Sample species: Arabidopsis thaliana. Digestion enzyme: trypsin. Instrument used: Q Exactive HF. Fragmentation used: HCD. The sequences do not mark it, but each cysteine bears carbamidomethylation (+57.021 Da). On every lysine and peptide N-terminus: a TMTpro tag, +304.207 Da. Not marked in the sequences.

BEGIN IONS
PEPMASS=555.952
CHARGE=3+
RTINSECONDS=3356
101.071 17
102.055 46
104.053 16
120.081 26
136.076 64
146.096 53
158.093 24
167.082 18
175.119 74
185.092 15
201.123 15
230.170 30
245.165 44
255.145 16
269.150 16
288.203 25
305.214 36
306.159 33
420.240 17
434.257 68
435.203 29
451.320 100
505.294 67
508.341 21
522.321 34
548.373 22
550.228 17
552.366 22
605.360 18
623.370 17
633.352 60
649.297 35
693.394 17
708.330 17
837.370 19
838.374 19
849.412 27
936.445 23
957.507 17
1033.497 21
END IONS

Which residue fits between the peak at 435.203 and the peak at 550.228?
Spacing 115.025 -> aspartate (D), residue mass 115.027.

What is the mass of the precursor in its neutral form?
Applying (m/z − 1.00728) × 3 yields 1664.834 Da.

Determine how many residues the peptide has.
12 residues in total.

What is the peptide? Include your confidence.
EAQPSSIVDEMR
ID confidence: very high

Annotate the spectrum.
- 101.071: Q immonium
- 102.055: E immonium
- 104.053: M immonium
- 158.093: y(1)-NH3
- 167.082: internal PS-H2O
- 175.119: y(1)
- 185.092: internal PS
- 201.123: internal SI
- 305.214: cleaved tag
- 306.159: y(2)
- 434.257: b(1)
- 435.203: y(3)
- 505.294: b(2)
- 550.228: y(4)
- 605.360: a(3)
- 633.352: b(3)
- 649.297: y(5)
- 849.412: y(7)
- 936.445: y(8)
- 1033.497: y(9)

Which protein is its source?
Eukaryotic translation initiation factor 6-2 (EIF6-2, Q9M060), residues 226 to 237.

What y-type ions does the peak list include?
y1, y2, y3, y4, y5, y7, y8 and y9.

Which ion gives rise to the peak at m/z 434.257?
The peak at m/z 434.257 belongs to b(1), i.e. the first residue (E), charge 1+.

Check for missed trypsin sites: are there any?
The peptide contains none.